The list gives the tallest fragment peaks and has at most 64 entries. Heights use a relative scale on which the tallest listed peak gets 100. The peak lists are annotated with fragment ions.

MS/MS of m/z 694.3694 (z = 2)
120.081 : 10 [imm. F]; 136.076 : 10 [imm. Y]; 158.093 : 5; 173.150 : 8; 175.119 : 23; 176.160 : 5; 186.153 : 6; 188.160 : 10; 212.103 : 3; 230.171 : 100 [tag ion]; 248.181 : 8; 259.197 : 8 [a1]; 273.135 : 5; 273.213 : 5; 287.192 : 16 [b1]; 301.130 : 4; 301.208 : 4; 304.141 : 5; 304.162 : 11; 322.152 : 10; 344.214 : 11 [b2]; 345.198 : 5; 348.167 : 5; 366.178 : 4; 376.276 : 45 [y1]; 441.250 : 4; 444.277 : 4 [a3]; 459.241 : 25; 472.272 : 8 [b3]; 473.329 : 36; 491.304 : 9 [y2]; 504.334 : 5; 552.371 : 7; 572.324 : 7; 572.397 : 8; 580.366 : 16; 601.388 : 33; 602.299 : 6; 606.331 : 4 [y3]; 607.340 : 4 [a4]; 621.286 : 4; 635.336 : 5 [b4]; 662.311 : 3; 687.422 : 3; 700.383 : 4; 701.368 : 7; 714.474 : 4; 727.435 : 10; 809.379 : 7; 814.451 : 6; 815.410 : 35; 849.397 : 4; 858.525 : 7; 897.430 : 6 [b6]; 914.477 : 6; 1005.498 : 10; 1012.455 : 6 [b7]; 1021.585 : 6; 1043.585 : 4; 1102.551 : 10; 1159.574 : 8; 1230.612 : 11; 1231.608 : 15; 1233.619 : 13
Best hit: (+229.16)-GGQYFN(+0.98)DK(+229.16) (prob. 99%)
Monoisotopic mass: 1386.7185 Da | Precursor mass error: +4.1 ppm | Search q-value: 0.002 | Organism: Mus musculus | Observed mass: 1386.724 Da | Order taken from the database: none

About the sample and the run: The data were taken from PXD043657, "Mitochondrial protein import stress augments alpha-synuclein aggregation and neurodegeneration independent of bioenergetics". Material from Mus musculus was analysed. Recorded for this sample: material: spinal cord, Triton X-100 insoluble fraction; extract: 0.5% Triton X-100 insoluble fraction. Enzymatic digestion was performed using trypsin. These spectra were measured on Orbitrap Fusion Lumos.